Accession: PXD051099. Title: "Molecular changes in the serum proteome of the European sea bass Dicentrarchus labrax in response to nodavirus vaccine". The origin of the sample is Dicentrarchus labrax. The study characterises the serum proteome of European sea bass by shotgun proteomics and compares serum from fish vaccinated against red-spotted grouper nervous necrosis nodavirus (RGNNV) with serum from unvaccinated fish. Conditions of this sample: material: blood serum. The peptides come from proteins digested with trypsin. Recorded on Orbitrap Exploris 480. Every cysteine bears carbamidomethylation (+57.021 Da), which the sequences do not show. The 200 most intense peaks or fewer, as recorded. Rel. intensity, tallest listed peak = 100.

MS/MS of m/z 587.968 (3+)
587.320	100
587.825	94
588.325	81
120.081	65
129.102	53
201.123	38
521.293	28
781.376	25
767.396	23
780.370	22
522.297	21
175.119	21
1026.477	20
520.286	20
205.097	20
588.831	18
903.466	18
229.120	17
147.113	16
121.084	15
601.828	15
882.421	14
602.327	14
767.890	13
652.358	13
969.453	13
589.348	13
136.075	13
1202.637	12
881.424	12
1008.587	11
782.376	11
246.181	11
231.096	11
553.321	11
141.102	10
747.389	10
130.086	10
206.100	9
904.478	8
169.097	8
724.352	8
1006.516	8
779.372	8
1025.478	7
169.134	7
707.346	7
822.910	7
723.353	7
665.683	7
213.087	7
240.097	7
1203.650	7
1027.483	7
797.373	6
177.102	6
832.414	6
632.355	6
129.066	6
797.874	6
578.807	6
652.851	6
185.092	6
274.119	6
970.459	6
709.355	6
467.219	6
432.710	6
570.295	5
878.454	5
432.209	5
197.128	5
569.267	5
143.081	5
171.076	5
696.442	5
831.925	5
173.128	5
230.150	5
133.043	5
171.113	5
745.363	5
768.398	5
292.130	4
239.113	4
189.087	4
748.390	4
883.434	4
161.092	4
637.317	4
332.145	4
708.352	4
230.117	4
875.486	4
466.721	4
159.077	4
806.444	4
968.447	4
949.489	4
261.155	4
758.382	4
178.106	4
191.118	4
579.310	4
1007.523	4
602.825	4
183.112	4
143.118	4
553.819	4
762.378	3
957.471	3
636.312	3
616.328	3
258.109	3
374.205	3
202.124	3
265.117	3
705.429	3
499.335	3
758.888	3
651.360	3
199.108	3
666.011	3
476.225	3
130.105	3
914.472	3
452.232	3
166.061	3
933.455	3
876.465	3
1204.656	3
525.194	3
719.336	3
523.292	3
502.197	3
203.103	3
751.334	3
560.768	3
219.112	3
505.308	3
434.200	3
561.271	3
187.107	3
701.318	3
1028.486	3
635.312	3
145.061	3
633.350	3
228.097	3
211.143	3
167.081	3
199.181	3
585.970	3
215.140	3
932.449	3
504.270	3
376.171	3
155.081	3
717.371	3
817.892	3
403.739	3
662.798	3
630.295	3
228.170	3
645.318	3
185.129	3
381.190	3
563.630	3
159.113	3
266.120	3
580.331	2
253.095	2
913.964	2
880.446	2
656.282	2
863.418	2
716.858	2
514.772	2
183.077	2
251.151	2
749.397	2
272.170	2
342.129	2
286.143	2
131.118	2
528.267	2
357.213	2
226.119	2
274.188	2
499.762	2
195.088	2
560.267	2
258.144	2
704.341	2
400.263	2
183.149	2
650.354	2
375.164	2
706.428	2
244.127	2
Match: VETETPVMKN[Deamidated]SVAEVK
Assignment confidence: 0.98
Competing matches: n/a
Formula: C75H128N18O28S; Share of listed intensity explained: 20%; Bond coverage: 11 of 15; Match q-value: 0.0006; From protein: Vitellogenin domain-containing protein (pum2, A0A8C4GTF6); Protein positions: 2435-2450; Organism: Dicentrarchus labrax; Observed mass: 1760.882 Da
Fragment annotation: 147.11 y1 +K, 246.18 y2 +V, 632.36 y6, 747.39 y7 +N[Deamidated], 374.21 y7^2, 875.49 y8 +K, 1006.52 y9 +M, 1202.64 y11 +PV, 601.83 y11^2, 652.36 y12^2 +T, 716.86 y13^2 +E, 767.40 y14^2 +T, 831.93 y15^2 +E, 229.12 b2 +VE, 560.27 b5 +TET, 129.10 y1-H2O, 130.09 y1-NH3, 228.17 y2-H2O, 357.21 y3-H2O, 758.38 y14-H2O^2, 822.91 y15-H2O^2, 201.12 a2, 258.14 internal SVA, 332.15 internal TET, 130.11 y1-H2O 13C, 202.12 a2 13C, 602.33 y11^2 13C, 602.83 y11^2 13C2, 748.39 y7 13C, 749.40 y7 13C2, 758.89 y14-H2O^2 13C, 1007.52 y9 13C, 1203.65 y11 13C, 1204.66 y11 13C2